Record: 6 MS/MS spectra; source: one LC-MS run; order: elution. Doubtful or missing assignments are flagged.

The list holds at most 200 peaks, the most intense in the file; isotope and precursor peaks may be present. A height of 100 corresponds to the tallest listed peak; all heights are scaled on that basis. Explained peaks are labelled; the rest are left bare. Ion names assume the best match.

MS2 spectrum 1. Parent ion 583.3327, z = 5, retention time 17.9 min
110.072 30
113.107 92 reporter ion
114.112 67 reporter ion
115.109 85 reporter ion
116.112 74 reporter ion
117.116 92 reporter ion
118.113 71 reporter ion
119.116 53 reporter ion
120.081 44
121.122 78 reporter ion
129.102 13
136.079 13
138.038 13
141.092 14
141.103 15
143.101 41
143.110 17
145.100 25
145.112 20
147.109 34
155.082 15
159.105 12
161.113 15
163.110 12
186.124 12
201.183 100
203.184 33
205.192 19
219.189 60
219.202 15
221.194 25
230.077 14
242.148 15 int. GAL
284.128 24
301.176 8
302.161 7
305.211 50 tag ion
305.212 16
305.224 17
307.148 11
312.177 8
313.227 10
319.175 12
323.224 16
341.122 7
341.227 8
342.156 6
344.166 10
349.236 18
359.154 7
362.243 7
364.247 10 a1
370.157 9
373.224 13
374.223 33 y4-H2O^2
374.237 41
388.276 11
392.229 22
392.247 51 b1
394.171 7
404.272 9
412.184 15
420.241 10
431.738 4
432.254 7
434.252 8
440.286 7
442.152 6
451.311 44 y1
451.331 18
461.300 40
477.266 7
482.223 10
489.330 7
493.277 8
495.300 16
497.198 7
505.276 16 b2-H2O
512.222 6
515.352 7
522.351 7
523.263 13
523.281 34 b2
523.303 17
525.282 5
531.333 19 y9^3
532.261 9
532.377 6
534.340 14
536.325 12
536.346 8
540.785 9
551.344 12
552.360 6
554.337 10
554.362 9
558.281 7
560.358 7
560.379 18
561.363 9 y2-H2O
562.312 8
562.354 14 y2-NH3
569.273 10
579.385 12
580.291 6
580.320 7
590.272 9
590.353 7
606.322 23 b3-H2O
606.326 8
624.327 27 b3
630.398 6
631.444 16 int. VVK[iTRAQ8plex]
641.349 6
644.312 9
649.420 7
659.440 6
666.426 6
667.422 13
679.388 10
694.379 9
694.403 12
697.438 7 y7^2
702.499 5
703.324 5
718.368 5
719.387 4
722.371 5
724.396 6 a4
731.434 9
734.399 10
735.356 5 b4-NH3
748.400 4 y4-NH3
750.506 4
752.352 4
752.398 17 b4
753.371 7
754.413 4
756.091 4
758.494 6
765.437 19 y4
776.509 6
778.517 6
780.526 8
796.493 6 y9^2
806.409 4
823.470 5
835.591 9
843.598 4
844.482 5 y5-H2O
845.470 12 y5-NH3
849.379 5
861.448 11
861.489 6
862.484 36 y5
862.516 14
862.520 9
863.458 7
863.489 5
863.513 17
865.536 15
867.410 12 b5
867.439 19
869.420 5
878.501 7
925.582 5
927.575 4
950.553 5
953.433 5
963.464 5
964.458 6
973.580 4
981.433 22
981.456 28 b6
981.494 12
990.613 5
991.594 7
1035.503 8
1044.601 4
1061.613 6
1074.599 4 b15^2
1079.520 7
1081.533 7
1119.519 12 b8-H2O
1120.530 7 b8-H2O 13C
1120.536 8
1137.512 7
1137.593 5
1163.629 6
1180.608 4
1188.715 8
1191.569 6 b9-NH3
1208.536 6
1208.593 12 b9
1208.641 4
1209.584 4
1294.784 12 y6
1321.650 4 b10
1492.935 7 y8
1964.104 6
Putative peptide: [iTRAQ8plex]-SMTQN[Deamidated]NVGALVVVK[iTRAQ8plex]PGEQK[iTRAQ8plex]
Confidence: 85%
Lower-ranked matches: [iTRAQ8plex]-SMTQNN[Deamidated]VGALVVVK[iTRAQ8plex]PGEQK[iTRAQ8plex], 5%
The fragments leave the site open.

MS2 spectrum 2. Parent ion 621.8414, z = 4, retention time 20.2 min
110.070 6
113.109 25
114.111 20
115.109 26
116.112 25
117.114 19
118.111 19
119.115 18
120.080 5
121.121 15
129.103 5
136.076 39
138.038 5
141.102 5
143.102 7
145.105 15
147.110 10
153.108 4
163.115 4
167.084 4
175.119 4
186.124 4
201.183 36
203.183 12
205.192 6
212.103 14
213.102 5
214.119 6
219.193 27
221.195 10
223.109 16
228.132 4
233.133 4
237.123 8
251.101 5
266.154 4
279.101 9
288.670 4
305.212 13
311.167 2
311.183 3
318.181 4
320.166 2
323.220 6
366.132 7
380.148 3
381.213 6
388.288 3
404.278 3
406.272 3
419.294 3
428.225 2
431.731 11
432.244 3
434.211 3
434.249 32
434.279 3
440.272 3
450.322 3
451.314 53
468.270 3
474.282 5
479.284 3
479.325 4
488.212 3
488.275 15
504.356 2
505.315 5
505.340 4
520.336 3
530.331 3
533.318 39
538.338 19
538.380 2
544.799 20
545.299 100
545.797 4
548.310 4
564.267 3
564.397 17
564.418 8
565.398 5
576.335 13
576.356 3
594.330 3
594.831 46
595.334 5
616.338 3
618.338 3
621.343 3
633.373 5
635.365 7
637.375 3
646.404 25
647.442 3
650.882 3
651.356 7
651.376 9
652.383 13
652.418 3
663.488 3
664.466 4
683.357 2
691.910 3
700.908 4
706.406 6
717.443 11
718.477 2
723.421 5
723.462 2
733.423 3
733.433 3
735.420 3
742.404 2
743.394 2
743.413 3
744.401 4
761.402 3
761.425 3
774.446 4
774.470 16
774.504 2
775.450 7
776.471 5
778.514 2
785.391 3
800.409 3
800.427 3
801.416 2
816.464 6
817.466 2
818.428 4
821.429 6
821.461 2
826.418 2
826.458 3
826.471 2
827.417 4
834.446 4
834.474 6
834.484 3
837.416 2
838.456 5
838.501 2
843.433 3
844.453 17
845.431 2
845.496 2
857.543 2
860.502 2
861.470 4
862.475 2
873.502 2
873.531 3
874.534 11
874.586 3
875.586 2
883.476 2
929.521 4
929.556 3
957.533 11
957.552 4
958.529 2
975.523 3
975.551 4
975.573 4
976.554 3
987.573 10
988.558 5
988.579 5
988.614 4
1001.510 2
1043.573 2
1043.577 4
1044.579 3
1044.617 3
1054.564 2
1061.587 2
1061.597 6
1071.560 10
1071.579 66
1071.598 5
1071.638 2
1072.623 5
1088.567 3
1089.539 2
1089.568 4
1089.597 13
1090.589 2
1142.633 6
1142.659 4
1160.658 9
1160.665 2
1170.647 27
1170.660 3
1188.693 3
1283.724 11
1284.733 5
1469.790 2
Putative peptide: unknown

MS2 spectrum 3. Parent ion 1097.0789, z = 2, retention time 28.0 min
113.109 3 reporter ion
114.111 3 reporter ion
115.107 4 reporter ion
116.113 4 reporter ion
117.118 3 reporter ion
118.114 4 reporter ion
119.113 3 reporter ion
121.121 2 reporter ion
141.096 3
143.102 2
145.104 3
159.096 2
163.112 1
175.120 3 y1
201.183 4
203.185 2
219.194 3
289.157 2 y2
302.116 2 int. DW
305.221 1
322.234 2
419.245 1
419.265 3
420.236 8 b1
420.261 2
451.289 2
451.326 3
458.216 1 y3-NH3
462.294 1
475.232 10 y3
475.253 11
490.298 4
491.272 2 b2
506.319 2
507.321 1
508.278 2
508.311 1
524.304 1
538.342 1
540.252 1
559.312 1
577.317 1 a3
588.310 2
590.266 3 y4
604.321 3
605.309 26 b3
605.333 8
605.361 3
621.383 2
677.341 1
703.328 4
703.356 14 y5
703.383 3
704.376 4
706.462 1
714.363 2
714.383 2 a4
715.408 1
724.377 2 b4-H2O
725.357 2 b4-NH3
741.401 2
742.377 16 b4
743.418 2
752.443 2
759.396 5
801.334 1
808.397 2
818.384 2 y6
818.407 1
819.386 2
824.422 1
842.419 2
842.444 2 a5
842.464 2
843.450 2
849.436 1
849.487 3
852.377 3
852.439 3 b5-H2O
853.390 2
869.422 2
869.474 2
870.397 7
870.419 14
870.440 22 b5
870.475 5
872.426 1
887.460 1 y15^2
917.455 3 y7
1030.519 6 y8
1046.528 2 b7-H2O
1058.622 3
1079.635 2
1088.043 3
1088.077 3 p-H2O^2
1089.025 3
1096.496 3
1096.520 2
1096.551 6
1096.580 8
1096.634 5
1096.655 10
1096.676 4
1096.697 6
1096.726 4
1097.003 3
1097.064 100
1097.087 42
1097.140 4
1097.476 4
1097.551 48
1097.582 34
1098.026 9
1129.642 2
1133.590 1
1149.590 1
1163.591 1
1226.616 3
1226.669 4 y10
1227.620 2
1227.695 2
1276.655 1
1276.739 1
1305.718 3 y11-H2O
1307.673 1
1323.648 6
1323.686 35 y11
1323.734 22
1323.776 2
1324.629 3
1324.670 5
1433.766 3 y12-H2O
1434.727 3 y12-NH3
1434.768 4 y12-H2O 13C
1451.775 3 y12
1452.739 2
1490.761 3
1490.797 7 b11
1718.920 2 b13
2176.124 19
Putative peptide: [iTRAQ8plex]-N[Deamidated]ANHQPPVLVDLDWNR
Confidence: 95%
Lower-ranked matches: [iTRAQ8plex]-NAN[Deamidated]HQPPVLVDLDWNR, 5%
The fragments leave the site open.

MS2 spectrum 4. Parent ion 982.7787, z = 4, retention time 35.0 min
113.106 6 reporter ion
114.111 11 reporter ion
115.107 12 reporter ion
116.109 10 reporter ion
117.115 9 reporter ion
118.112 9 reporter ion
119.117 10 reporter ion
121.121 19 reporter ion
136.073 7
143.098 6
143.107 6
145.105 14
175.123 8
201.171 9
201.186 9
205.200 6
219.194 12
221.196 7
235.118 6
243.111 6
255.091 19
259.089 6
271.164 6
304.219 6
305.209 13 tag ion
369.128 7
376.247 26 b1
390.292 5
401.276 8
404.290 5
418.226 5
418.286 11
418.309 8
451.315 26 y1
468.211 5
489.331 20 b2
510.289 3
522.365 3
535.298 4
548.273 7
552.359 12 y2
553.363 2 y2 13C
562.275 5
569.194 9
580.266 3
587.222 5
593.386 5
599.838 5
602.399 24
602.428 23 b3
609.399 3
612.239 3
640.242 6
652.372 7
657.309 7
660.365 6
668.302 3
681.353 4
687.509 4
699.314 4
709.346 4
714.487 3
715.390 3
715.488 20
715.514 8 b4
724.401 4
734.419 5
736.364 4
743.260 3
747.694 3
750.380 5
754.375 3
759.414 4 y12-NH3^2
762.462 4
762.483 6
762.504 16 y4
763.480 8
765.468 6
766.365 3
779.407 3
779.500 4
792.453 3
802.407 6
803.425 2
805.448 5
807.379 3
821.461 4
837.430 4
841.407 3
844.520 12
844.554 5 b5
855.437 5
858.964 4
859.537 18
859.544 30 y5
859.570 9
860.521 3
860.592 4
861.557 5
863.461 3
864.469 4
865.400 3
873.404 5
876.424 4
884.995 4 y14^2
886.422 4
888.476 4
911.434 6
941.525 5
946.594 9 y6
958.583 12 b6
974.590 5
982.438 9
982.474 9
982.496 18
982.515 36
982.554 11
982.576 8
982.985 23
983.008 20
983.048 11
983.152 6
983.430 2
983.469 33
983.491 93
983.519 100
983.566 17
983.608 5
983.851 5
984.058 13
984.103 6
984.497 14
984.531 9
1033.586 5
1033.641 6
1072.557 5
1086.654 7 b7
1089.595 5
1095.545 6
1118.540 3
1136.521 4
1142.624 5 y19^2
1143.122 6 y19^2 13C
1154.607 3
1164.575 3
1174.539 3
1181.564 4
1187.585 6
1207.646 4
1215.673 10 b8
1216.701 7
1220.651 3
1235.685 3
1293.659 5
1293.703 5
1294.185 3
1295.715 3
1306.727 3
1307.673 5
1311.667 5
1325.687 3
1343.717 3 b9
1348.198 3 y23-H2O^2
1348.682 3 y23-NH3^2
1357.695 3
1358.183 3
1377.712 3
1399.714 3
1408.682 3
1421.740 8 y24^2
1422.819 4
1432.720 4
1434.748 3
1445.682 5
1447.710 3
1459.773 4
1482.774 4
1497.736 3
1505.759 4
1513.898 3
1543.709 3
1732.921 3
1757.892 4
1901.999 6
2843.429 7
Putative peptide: [iTRAQ8plex]-AILLENQEQN[Deamidated]GETTLAEPHIMTGVSSPPLTK[iTRAQ8plex]
Confidence: 60%
Lower-ranked matches: [iTRAQ8plex]-AILLENQEQNGETTLAEPHIMTGVSSPPLTK[iTRAQ8plex] picked at isotope +1, 30%; anything else, 10%
Either deamidation, or the instrument picked a heavier isotope.

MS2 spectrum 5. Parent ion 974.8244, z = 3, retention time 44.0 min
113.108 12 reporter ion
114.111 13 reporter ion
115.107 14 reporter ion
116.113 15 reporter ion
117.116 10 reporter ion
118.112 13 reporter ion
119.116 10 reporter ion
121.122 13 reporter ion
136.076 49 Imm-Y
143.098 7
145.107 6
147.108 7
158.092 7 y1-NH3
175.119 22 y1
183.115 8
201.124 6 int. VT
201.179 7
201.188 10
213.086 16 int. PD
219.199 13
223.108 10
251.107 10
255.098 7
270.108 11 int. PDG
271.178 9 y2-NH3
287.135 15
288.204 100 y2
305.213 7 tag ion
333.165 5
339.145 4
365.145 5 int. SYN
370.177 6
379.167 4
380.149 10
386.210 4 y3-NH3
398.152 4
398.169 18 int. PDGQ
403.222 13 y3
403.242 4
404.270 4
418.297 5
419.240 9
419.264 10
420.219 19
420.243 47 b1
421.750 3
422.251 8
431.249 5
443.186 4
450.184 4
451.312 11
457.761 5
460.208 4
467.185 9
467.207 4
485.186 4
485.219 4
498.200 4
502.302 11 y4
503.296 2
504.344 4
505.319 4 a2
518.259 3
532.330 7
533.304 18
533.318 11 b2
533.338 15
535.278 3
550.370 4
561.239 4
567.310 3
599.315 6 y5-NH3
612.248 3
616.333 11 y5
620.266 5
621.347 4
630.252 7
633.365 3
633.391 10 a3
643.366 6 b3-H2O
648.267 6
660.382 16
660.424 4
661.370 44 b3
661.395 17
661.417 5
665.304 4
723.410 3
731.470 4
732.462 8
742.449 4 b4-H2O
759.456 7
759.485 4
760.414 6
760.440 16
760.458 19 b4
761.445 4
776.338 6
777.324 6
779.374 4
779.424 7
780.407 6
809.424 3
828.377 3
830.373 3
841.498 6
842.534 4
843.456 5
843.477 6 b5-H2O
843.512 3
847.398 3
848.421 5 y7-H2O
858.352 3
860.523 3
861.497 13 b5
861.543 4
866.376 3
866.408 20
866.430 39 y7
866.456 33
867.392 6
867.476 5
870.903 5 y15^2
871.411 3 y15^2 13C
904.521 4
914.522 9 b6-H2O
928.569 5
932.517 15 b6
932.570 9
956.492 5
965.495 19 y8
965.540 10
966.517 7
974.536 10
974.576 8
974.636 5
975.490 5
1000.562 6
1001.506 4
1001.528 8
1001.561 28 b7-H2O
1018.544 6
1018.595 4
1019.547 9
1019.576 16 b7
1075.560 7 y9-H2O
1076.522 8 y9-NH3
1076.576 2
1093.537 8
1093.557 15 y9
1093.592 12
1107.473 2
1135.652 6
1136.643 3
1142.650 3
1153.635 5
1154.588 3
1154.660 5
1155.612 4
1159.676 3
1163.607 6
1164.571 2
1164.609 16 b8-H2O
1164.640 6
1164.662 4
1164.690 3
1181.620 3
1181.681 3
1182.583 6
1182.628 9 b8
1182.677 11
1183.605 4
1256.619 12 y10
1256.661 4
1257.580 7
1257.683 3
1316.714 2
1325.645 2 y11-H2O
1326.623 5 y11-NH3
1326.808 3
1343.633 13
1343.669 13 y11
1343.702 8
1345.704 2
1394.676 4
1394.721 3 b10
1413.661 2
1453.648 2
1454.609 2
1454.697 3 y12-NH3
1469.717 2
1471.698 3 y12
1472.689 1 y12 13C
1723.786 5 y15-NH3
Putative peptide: [iTRAQ8plex]-N[Deamidated]LQVTASYPDGQSYQVSYNVDLR
Confidence: 99%

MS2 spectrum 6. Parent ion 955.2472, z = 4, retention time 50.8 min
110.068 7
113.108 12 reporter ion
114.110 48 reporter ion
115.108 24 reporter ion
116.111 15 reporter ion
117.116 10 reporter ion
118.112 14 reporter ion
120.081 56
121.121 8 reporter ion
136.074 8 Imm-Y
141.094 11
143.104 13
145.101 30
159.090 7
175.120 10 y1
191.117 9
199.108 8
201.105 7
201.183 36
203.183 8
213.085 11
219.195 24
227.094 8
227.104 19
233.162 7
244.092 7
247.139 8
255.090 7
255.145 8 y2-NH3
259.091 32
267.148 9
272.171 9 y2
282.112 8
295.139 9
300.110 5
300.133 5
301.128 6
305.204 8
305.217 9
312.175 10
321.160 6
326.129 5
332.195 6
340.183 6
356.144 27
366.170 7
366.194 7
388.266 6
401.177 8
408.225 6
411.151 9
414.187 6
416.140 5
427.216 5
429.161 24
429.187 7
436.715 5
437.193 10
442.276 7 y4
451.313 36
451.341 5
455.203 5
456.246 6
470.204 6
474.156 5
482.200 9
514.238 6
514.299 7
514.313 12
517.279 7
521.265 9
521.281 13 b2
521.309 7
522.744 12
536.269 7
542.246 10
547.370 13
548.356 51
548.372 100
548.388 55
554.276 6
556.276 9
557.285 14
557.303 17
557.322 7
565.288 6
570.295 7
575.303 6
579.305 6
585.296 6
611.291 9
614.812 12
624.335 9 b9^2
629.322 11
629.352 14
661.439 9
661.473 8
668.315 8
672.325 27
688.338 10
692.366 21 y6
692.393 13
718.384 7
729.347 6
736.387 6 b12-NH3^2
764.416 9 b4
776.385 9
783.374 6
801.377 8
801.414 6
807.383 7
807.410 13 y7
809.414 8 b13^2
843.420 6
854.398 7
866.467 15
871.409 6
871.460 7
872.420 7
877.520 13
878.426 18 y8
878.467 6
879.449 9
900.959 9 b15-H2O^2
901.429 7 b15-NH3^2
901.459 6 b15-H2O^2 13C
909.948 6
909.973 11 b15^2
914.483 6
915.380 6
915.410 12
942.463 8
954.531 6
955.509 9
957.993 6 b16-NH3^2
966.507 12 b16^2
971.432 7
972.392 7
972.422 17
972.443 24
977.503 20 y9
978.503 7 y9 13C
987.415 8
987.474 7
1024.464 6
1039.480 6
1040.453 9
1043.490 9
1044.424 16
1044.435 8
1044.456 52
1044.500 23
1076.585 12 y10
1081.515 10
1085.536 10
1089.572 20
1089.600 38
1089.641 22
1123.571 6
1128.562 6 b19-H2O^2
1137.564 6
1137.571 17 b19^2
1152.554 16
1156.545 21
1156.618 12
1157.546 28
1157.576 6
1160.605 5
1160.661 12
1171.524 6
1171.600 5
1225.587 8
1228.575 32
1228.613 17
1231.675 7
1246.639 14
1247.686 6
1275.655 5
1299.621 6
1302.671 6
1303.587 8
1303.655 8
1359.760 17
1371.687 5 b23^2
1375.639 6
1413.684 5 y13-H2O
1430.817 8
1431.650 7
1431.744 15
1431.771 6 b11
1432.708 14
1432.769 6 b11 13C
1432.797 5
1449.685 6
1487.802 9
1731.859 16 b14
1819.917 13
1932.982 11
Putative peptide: [iTRAQ8plex]-TDSRPSIAN[Deamidated]LAGENSIIDNLPEEVVAN[Deamidated]SYGLPR
Confidence: 55%
Lower-ranked matches: [iTRAQ8plex]-TDSRPSIANLAGEN[Deamidated]SIIDNLPEEVVAN[Deamidated]SYGLPR, 25%; anything else, 20%
The fragments leave the site open.

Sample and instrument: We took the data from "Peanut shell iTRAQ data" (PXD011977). Sample organism: Arachis hypogaea. Sample details: run type: fraction series; material: shell; extract: high-pH reversed-phase peptide fraction; itraq channels: mixed treatment conditions. For digestion, trypsin was used. The instrument used was TripleTOF 5600.